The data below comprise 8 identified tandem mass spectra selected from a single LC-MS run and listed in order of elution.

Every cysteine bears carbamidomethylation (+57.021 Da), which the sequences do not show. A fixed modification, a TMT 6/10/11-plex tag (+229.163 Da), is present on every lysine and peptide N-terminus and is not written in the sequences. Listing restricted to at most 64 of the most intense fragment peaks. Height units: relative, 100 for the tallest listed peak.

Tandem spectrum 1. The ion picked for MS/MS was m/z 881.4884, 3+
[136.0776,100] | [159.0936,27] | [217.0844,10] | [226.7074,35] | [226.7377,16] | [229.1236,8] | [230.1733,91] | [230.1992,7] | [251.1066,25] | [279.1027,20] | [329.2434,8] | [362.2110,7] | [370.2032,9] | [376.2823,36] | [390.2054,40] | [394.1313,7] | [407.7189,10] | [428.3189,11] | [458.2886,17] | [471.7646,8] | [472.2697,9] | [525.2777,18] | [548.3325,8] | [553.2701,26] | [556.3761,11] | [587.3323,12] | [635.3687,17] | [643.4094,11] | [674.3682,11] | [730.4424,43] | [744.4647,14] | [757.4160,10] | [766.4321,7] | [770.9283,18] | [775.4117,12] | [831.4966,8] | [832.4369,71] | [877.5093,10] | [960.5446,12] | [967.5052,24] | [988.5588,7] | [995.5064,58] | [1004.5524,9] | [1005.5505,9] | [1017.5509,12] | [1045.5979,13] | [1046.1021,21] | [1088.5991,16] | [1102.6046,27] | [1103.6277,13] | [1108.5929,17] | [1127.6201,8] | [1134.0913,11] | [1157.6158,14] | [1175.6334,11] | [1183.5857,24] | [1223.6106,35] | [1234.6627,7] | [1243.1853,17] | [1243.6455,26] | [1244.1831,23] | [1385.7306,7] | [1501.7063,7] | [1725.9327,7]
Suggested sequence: CYPASFIDKPQLESGDK (very high)
Residues the ladder does not order: P3-D8, Q11-E13, G15-D16
Assigned peaks:
[136.0776,100] (Y immonium) | [159.0936,27] (?) | [217.0844,10] (?) | [226.7074,35] (?) | [226.7377,16] (?) | [229.1236,8] (?) | [230.1733,91] (cleaved tag) | [230.1992,7] (?) | [251.1066,25] (?) | [279.1027,20] (?) | [329.2434,8] (?) | [362.2110,7] (a1) | [370.2032,9] (?) | [376.2823,36] (y1) | [390.2054,40] (b1) | [394.1313,7] (?) | [407.7189,10] (?) | [428.3189,11] (?) | [458.2886,17] (?) | [471.7646,8] (?) | [472.2697,9] (?) | [525.2777,18] (a2) | [548.3325,8] (y3) | [553.2701,26] (b2) | [556.3761,11] (?) | [587.3323,12] (?) | [635.3687,17] (y4) | [643.4094,11] (?) | [674.3682,11] (?) | [730.4424,43] (y9^2+) | [744.4647,14] (?) | [757.4160,10] (?) | [766.4321,7] (?) | [770.9283,18] (b9^2+) | [775.4117,12] (?) | [831.4966,8] (?) | [832.4369,71] (?) | [877.5093,10] (?) | [960.5446,12] (?) | [967.5052,24] (?) | [988.5588,7] (y14-NH3^2+) | [995.5064,58] (?) | [1004.5524,9] (b13^2+) | [1005.5505,9] (y7) | [1017.5509,12] (?) | [1045.5979,13] (y15^2+) | [1046.1021,21] (y15^2+ isotope) | [1088.5991,16] (?) | [1102.6046,27] (y8) | [1103.6277,13] (?) | [1108.5929,17] (?) | [1127.6201,8] (?) | [1134.0913,11] (b16^2+) | [1157.6158,14] (?) | [1175.6334,11] (?) | [1183.5857,24] (b8) | [1223.6106,35] (?) | [1234.6627,7] (?) | [1243.1853,17] (?) | [1243.6455,26] (?) | [1244.1831,23] (?) | [1385.7306,7] (?) | [1501.7063,7] (?) | [1725.9327,7] (?)

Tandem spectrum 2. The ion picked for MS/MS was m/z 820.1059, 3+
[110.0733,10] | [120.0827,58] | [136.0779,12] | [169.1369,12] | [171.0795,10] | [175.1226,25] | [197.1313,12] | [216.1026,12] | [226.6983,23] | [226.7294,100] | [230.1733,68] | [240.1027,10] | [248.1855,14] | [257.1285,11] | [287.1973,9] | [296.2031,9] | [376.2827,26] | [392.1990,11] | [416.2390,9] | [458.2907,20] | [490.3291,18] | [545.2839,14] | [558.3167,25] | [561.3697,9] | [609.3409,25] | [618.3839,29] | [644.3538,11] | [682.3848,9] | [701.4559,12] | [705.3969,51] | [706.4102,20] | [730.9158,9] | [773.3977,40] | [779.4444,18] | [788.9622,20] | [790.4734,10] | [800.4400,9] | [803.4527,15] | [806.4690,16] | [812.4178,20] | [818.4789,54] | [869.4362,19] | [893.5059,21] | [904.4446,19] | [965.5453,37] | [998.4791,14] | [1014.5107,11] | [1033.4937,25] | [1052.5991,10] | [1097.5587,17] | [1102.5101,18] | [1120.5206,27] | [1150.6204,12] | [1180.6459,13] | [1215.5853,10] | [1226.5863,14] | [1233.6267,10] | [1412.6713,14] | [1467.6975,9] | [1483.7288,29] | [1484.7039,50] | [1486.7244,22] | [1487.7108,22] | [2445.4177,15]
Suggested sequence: VNDFLFSQQQESTSGANK (very high)
Residues the ladder does not order: V1-D3, Q10-E11, T13-S14
Assigned peaks:
[110.0733,10] (?) | [120.0827,58] (F immonium) | [136.0779,12] (?) | [169.1369,12] (?) | [171.0795,10] (?) | [175.1226,25] (?) | [197.1313,12] (?) | [216.1026,12] (internal SGA) | [226.6983,23] (?) | [226.7294,100] (?) | [230.1733,68] (cleaved tag) | [240.1027,10] (?) | [248.1855,14] (?) | [257.1285,11] (?) | [287.1973,9] (?) | [296.2031,9] (?) | [376.2827,26] (y1) | [392.1990,11] (?) | [416.2390,9] (?) | [458.2907,20] (?) | [490.3291,18] (y2) | [545.2839,14] (?) | [558.3167,25] (b3) | [561.3697,9] (y3) | [609.3409,25] (?) | [618.3839,29] (y4) | [644.3538,11] (?) | [682.3848,9] (?) | [701.4559,12] (?) | [705.3969,51] (b4) | [706.4102,20] (b4 isotope) | [730.9158,9] (?) | [773.3977,40] (?) | [779.4444,18] (?) | [788.9622,20] (?) | [790.4734,10] (a5) | [800.4400,9] (?) | [803.4527,15] (?) | [806.4690,16] (y6) | [812.4178,20] (y13-NH3^2+) | [818.4789,54] (b5) | [869.4362,19] (?) | [893.5059,21] (y7) | [904.4446,19] (?) | [965.5453,37] (b6) | [998.4791,14] (?) | [1014.5107,11] (?) | [1033.4937,25] (?) | [1052.5991,10] (b7) | [1097.5587,17] (?) | [1102.5101,18] (?) | [1120.5206,27] (?) | [1150.6204,12] (y9) | [1180.6459,13] (b8) | [1215.5853,10] (?) | [1226.5863,14] (?) | [1233.6267,10] (?) | [1412.6713,14] (?) | [1467.6975,9] (?) | [1483.7288,29] (?) | [1484.7039,50] (?) | [1486.7244,22] (?) | [1487.7108,22] (?) | [2445.4177,15] (?)

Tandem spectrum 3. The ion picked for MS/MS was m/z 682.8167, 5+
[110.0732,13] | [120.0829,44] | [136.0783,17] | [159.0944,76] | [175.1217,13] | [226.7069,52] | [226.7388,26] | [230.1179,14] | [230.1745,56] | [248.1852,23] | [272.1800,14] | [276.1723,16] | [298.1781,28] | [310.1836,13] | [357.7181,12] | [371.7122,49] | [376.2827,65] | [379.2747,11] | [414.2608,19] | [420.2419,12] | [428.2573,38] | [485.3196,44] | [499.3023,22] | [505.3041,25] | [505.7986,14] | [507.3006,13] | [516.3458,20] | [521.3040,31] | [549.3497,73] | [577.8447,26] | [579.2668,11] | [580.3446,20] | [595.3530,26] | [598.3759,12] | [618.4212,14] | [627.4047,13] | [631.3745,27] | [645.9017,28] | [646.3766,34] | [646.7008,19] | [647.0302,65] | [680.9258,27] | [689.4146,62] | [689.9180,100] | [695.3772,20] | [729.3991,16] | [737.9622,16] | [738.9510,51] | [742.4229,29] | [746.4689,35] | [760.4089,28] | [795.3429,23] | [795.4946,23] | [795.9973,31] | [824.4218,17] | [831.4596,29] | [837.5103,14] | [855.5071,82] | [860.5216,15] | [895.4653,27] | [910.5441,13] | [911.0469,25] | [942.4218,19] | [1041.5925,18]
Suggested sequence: AVKPDQPPSIVTELVSGKEEIEK (very high)
Residues the ladder does not order: A1-K3, P4-D5, P7-S9, T12-E13, G17-E20, I21-E22
Assigned peaks:
[110.0732,13] (?) | [120.0829,44] (?) | [136.0783,17] (?) | [159.0944,76] (?) | [175.1217,13] (?) | [226.7069,52] (?) | [226.7388,26] (?) | [230.1179,14] (?) | [230.1745,56] (cleaved tag) | [248.1852,23] (?) | [272.1800,14] (?) | [276.1723,16] (?) | [298.1781,28] (internal PSI) | [310.1836,13] (?) | [357.7181,12] (?) | [371.7122,49] (?) | [376.2827,65] (y1) | [379.2747,11] (b3^2+) | [414.2608,19] (?) | [420.2419,12] (?) | [428.2573,38] (?) | [485.3196,44] (b5^2+) | [499.3023,22] (?) | [505.3041,25] (?) | [505.7986,14] (?) | [507.3006,13] (?) | [516.3458,20] (?) | [521.3040,31] (?) | [549.3497,73] (b6^2+) | [577.8447,26] (?) | [579.2668,11] (?) | [580.3446,20] (?) | [595.3530,26] (internal PPSIVT) | [598.3759,12] (?) | [618.4212,14] (y3) | [627.4047,13] (?) | [631.3745,27] (internal SGKE) | [645.9017,28] (y7^2+) | [646.3766,34] (?) | [646.7008,19] (?) | [647.0302,65] (?) | [680.9258,27] (b9-H2O^2+) | [689.4146,62] (y8^2+) | [689.9180,100] (b9^2+) | [695.3772,20] (?) | [729.3991,16] (?) | [737.9622,16] (b10-NH3^2+) | [738.9510,51] (y9^2+) | [742.4229,29] (?) | [746.4689,35] (b10^2+) | [760.4089,28] (?) | [795.3429,23] (?) | [795.4946,23] (y10^2+) | [795.9973,31] (b11^2+) | [824.4218,17] (?) | [831.4596,29] (?) | [837.5103,14] (b12-H2O^2+) | [855.5071,82] (?) | [860.5216,15] (?) | [895.4653,27] (?) | [910.5441,13] (y12^2+) | [911.0469,25] (b13^2+) | [942.4218,19] (?) | [1041.5925,18] (?)

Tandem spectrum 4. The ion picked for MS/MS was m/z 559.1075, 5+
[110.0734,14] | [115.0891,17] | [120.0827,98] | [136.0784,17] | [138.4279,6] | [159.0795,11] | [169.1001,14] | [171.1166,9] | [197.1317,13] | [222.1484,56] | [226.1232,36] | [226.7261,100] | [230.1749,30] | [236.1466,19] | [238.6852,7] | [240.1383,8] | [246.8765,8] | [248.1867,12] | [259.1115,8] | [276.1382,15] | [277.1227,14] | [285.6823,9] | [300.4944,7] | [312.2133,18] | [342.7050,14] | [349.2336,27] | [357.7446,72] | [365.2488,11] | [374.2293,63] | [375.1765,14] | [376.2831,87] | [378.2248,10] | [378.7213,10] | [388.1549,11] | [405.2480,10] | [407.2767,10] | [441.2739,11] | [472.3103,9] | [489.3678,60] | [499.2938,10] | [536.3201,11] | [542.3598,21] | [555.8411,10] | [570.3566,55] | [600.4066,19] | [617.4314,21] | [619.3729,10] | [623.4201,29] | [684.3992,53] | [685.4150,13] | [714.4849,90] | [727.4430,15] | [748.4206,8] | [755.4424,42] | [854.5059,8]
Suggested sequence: GSPVNAVGEDGNTFQFEVPQIK (high)
Residues the ladder does not order: G1-S2, P3-V4, G8-E17
Assigned peaks:
[110.0734,14] (?) | [115.0891,17] (?) | [120.0827,98] (F immonium) | [136.0784,17] (?) | [138.4279,6] (?) | [159.0795,11] (?) | [169.1001,14] (?) | [171.1166,9] (internal AV) | [197.1317,13] (internal PV) | [222.1484,56] (?) | [226.1232,36] (internal PQ) | [226.7261,100] (?) | [230.1749,30] (cleaved tag) | [236.1466,19] (?) | [238.6852,7] (?) | [240.1383,8] (?) | [246.8765,8] (?) | [248.1867,12] (?) | [259.1115,8] (internal FE-H2O) | [276.1382,15] (internal FQ) | [277.1227,14] (internal FE) | [285.6823,9] (?) | [300.4944,7] (?) | [312.2133,18] (?) | [342.7050,14] (?) | [349.2336,27] (y4-NH3^2+) | [357.7446,72] (y4^2+) | [365.2488,11] (?) | [374.2293,63] (b2) | [375.1765,14] (?) | [376.2831,87] (y1) | [378.2248,10] (?) | [378.7213,10] (?) | [388.1549,11] (internal DGNT) | [405.2480,10] (?) | [407.2767,10] (y5^2+) | [441.2739,11] (?) | [472.3103,9] (?) | [489.3678,60] (y2) | [499.2938,10] (?) | [536.3201,11] (?) | [542.3598,21] (a4) | [555.8411,10] (?) | [570.3566,55] (b4) | [600.4066,19] (y3-NH3) | [617.4314,21] (y3) | [619.3729,10] (?) | [623.4201,29] (?) | [684.3992,53] (b5) | [685.4150,13] (?) | [714.4849,90] (y4) | [727.4430,15] (a6) | [748.4206,8] (?) | [755.4424,42] (b6) | [854.5059,8] (b7)

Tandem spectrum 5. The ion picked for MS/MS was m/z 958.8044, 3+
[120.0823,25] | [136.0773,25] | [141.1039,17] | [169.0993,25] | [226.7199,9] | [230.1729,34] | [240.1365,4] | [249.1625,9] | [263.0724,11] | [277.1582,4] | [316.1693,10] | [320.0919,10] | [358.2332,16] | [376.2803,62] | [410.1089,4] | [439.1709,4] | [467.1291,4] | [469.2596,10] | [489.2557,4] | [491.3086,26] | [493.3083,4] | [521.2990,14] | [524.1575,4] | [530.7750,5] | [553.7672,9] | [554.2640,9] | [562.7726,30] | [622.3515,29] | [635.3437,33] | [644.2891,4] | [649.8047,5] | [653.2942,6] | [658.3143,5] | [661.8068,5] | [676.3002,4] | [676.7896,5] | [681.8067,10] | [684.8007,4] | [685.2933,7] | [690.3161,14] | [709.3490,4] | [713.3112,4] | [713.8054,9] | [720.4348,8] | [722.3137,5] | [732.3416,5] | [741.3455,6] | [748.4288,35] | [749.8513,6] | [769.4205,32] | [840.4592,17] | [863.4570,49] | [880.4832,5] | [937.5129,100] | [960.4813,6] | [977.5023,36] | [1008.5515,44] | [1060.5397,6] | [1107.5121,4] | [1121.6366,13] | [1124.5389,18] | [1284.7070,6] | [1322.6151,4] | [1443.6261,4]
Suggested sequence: QYNLDNM[Oxidation]M[Oxidation]DGFYIAPAFMDK (very high)
Residues the ladder does not order: M8-G10
Assigned peaks:
[120.0823,25] (F immonium) | [136.0773,25] (Y immonium) | [141.1039,17] (internal AP-CO) | [169.0993,25] (internal AP) | [226.7199,9] (?) | [230.1729,34] (cleaved tag) | [240.1365,4] (internal APA) | [249.1625,9] (internal YI-CO) | [263.0724,11] (internal M[Oxidation]D) | [277.1582,4] (internal YI) | [316.1693,10] (internal PAF) | [320.0919,10] (internal M[Oxidation]DG) | [358.2332,16] (b1) | [376.2803,62] (y1) | [410.1089,4] (internal M[Oxidation]M[Oxidation]D) | [439.1709,4] (?) | [467.1291,4] (internal M[Oxidation]M[Oxidation]DG) | [469.2596,10] (y6^2+) | [489.2557,4] (?) | [491.3086,26] (y2) | [493.3083,4] (a2) | [521.2990,14] (b2) | [524.1575,4] (internal DNM[Oxidation]M[Oxidation]) | [530.7750,5] (?) | [553.7672,9] (?) | [554.2640,9] (?) | [562.7726,30] (?) | [622.3515,29] (y3) | [635.3437,33] (b3) | [644.2891,4] (?) | [649.8047,5] (?) | [653.2942,6] (?) | [658.3143,5] (?) | [661.8068,5] (?) | [676.3002,4] (?) | [676.7896,5] (?) | [681.8067,10] (?) | [684.8007,4] (?) | [685.2933,7] (?) | [690.3161,14] (?) | [709.3490,4] (?) | [713.3112,4] (?) | [713.8054,9] (?) | [720.4348,8] (a4) | [722.3137,5] (?) | [732.3416,5] (?) | [741.3455,6] (?) | [748.4288,35] (b4) | [749.8513,6] (?) | [769.4205,32] (y4) | [840.4592,17] (y5) | [863.4570,49] (b5) | [880.4832,5] (?) | [937.5129,100] (y6) | [960.4813,6] (b6-NH3) | [977.5023,36] (b6) | [1008.5515,44] (y7) | [1060.5397,6] (b7-CH4SO) | [1107.5121,4] (b7-NH3) | [1121.6366,13] (y8) | [1124.5389,18] (b7) | [1284.7070,6] (y9) | [1322.6151,4] (b9-CH4SO) | [1443.6261,4] (b10)

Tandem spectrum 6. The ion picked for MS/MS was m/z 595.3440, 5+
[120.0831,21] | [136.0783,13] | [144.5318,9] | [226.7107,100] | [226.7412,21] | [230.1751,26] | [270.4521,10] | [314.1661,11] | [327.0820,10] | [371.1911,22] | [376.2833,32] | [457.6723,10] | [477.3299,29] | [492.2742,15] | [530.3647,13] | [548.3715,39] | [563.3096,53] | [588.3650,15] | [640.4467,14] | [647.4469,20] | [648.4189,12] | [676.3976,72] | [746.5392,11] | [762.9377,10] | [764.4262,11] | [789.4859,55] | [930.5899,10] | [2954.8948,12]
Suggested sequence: FDAILPPGTGAIM[Oxidation]AVGASQPSVVATK (high)
Residues the ladder does not order: F1-D2, P6-Q19, P20-V22
Assigned peaks:
[120.0831,21] (F immonium) | [136.0783,13] (?) | [144.5318,9] (?) | [226.7107,100] (?) | [226.7412,21] (?) | [230.1751,26] (cleaved tag) | [270.4521,10] (?) | [314.1661,11] (?) | [327.0820,10] (?) | [371.1911,22] (?) | [376.2833,32] (y1) | [457.6723,10] (?) | [477.3299,29] (y2) | [492.2742,15] (b2) | [530.3647,13] (y3-H2O) | [548.3715,39] (y3) | [563.3096,53] (b3) | [588.3650,15] (?) | [640.4467,14] (?) | [647.4469,20] (y4) | [648.4189,12] (?) | [676.3976,72] (b4) | [746.5392,11] (?) | [762.9377,10] (?) | [764.4262,11] (?) | [789.4859,55] (b5) | [930.5899,10] (y7) | [2954.8948,12] (?)

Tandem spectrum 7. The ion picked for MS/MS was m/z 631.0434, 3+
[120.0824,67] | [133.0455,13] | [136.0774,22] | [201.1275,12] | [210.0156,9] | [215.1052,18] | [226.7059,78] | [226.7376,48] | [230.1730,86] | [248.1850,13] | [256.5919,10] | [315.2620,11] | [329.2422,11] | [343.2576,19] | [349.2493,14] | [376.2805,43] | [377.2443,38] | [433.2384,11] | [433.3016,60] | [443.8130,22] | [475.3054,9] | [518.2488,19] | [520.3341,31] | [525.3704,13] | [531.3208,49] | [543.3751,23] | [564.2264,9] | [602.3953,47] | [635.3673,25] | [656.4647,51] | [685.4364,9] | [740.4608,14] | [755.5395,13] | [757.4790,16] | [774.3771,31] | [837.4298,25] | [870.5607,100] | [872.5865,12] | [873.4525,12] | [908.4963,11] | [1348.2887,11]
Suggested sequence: LLSLVDLASDDSGK (very high)
Residues the ladder does not order: L2-S3, L7-A8, S9-D10
Assigned peaks:
[120.0824,67] (?) | [133.0455,13] (?) | [136.0774,22] (?) | [201.1275,12] (?) | [210.0156,9] (?) | [215.1052,18] (?) | [226.7059,78] (?) | [226.7376,48] (?) | [230.1730,86] (cleaved tag) | [248.1850,13] (?) | [256.5919,10] (?) | [315.2620,11] (a1) | [329.2422,11] (?) | [343.2576,19] (b1) | [349.2493,14] (?) | [376.2805,43] (y1) | [377.2443,38] (?) | [433.2384,11] (?) | [433.3016,60] (y2) | [443.8130,22] (?) | [475.3054,9] (?) | [518.2488,19] (?) | [520.3341,31] (y3) | [525.3704,13] (b3-H2O) | [531.3208,49] (?) | [543.3751,23] (b3) | [564.2264,9] (?) | [602.3953,47] (?) | [635.3673,25] (y4) | [656.4647,51] (b4) | [685.4364,9] (?) | [740.4608,14] (?) | [755.5395,13] (b5) | [757.4790,16] (?) | [774.3771,31] (?) | [837.4298,25] (y6) | [870.5607,100] (b6) | [872.5865,12] (?) | [873.4525,12] (?) | [908.4963,11] (?) | [1348.2887,11] (?)

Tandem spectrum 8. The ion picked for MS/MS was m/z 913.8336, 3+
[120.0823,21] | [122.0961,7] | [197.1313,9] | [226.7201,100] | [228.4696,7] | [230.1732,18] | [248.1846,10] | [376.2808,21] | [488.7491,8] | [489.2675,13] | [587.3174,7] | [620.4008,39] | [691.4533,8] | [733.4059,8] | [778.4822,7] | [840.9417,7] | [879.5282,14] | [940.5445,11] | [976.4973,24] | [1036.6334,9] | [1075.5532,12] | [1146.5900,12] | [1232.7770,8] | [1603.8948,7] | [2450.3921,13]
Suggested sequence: MAGPFQDVAFNTPVGVTSAPFK (high)
Residues the ladder does not order: M1-G3, P4-F5, Q6-D7, F10-V16, P20-F21
Assigned peaks:
[120.0823,21] (F immonium) | [122.0961,7] (?) | [197.1313,9] (internal PV) | [226.7201,100] (?) | [228.4696,7] (?) | [230.1732,18] (cleaved tag) | [248.1846,10] (?) | [376.2808,21] (y1) | [488.7491,8] (?) | [489.2675,13] (b3) | [587.3174,7] (?) | [620.4008,39] (y3) | [691.4533,8] (y4) | [733.4059,8] (b5) | [778.4822,7] (y5) | [840.9417,7] (?) | [879.5282,14] (y6) | [940.5445,11] (?) | [976.4973,24] (b7) | [1036.6334,9] (?) | [1075.5532,12] (b8) | [1146.5900,12] (b9) | [1232.7770,8] (?) | [1603.8948,7] (?) | [2450.3921,13] (?)

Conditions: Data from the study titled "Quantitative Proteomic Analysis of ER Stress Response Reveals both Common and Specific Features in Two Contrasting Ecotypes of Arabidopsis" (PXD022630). Sample source (organism): Arabidopsis thaliana. Experimental condition: material: whole seedlings. Enzyme used for proteolysis: trypsin. Acquired on Q Exactive with HCD.